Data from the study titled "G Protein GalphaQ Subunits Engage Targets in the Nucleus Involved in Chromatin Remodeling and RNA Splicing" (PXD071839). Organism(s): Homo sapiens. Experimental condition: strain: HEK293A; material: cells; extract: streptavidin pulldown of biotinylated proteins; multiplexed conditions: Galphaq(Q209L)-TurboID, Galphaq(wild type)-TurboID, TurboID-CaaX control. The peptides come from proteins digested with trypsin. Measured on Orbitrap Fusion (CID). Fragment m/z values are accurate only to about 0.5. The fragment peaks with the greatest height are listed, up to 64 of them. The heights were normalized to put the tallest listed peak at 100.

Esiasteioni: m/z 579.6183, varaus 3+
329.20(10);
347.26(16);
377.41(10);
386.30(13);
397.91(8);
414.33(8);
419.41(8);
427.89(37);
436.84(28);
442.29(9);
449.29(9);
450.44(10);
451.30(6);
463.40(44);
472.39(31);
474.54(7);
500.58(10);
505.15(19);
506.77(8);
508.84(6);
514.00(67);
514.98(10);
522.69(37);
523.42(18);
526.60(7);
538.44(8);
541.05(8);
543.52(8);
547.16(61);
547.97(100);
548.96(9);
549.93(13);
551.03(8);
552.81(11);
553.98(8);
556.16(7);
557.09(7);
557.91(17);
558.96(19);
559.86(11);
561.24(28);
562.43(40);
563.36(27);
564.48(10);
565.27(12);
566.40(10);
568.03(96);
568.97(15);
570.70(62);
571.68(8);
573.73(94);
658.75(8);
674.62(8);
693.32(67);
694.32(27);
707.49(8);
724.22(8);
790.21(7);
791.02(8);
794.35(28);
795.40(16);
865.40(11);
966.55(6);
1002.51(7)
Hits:
1) (+304.21)-HNTNTATPFC(+57.02)NR - near certain
Modified residues: a TMTpro tag on the N-terminus and carbamidomethylation on C10; Formula: C66[13C]7H114N22[15N]2O23S; Monoisotopic mass: 1735.8385 Da; Error: -3.1 ppm; Matched intensity: 43%; Cleavages seen: 8 of 11; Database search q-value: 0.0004; Source protein: EH domain-binding protein 1 (EHBP1, Q8NDI1); Protein's organism: Homo sapiens; Residues whose order the peaks leave open: P8-F9, C10-R12
Fragment ions: b3 2+ at 329.20, y5 2+ at 347.26, b4 2+ at 386.30, y6 2+ at 397.91, a1 at 414.33, b5 2+ at 436.84, b1 at 442.29, y3 at 449.29, b6-H2O 2+ at 463.40, b6 2+ at 472.39, b7-H2O 2+ at 514.00, b7 2+ at 522.69, y9 2+ at 541.05, b2 at 556.16, b8-H2O 2+ at 562.43, prec-H2O 3+ at 573.73, y5 at 693.32, y5 M+1 at 694.32, y6 at 794.35, y6 M+1 at 795.40, y7 at 865.40, y8 at 966.55